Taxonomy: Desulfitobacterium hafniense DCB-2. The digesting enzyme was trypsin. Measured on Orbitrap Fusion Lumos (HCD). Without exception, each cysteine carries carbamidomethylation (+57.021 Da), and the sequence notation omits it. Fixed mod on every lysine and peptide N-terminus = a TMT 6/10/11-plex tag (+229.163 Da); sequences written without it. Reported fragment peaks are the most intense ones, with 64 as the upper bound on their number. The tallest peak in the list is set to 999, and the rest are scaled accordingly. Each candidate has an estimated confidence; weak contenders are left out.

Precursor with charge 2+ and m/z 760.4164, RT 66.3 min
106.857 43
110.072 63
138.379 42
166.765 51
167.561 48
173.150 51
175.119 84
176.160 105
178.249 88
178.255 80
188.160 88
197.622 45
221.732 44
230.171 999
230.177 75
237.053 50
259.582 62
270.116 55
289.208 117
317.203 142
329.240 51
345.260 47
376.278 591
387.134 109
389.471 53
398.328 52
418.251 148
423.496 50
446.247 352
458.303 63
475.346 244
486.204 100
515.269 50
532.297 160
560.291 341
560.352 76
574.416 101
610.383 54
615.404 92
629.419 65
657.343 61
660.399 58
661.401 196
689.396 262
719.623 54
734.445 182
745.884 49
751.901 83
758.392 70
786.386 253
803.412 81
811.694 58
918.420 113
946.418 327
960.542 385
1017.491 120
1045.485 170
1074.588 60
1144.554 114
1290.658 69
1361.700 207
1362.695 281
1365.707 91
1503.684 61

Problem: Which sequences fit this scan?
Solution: SENPECVVK
Estimated confidence: secure, 99%

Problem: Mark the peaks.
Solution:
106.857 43 none
110.072 63 none
138.379 42 none
166.765 51 none
167.561 48 none
173.150 51 none
175.119 84 none
176.160 105 none
178.249 88 none
178.255 80 none
188.160 88 none
197.622 45 none
221.732 44 none
230.171 999 whole tag
230.177 75 none
237.053 50 none
259.582 62 none
270.116 55 none
289.208 117 a(1)
317.203 142 b(1)
329.240 51 none
345.260 47 none
376.278 591 y(1)
387.134 109 PEC internal
389.471 53 none
398.328 52 none
418.251 148 a(2)
423.496 50 none
446.247 352 b(2)
458.303 63 none
475.346 244 y(2)
486.204 100 PECV internal
515.269 50 none
532.297 160 a(3)
560.291 341 b(3)
560.352 76 none
574.416 101 y(3)
610.383 54 none
615.404 92 none
629.419 65 none
657.343 61 b(4)
660.399 58 none
661.401 196 none
689.396 262 none
719.623 54 none
734.445 182 y(4)
745.884 49 none
751.901 83 prec-NH3^2
758.392 70 a(5)
786.386 253 b(5)
803.412 81 none
811.694 58 none
918.420 113 a(6)
946.418 327 b(6)
960.542 385 y(6)
1017.491 120 a(7)
1045.485 170 b(7)
1074.588 60 y(7)
1144.554 114 b(8)
1290.658 69 none
1361.700 207 none
1362.695 281 none
1365.707 91 none
1503.684 61 none

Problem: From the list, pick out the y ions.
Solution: y1, y2, y3, y4, y6 and y7.